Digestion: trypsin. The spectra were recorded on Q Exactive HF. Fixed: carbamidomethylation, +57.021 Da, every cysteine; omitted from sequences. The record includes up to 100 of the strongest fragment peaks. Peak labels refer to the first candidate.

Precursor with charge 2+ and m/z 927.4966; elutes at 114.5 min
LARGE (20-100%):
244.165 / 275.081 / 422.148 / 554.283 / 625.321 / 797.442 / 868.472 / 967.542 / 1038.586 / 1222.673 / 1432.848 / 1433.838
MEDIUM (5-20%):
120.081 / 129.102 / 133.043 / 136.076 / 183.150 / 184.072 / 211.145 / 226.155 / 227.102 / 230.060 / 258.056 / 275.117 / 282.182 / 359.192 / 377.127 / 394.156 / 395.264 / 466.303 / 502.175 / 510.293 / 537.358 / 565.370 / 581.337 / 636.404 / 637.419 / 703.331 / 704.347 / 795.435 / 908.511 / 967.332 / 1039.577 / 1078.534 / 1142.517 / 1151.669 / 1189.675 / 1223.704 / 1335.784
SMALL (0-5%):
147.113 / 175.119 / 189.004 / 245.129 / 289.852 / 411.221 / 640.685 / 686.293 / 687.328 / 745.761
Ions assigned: 147.113 (y1), 244.165 (y2), 359.192 (y3), 797.442 (y7), 868.472 (y8), 967.542 (y9), 1038.586 (y10), 1151.669 (y11), 1335.784 (y13), 1432.848 (y14), 275.081 (b2), 422.148 (b3), 703.331 (b6), 129.102 (y1-H2O), 226.155 (y2-H2O), 258.056 (b2-NH3), 502.175 (b4-NH3), 686.293 (b6-NH3), 133.043 (a1), 394.156 (a3), 183.150 (int PI-CO), 211.145 (int PI), 227.102 (int PE), 245.129 (int FP), 282.182 (int PIA), 395.264 (int PIAL), 411.221 (int APEL), 466.303 (int PIALA), 554.283 (int PELVD), 565.370 (int PIALAV), 120.081 (imm F)
Candidate: CNFPIALAVAPELVDPK
Reliability: firm
Modifications: only the fixed ones
Formula: C85H136N20O24S
Theoretical neutral mass: 1852.9757 Da
Precursor mass error: +1.6 ppm
Bond coverage: 11 of 16
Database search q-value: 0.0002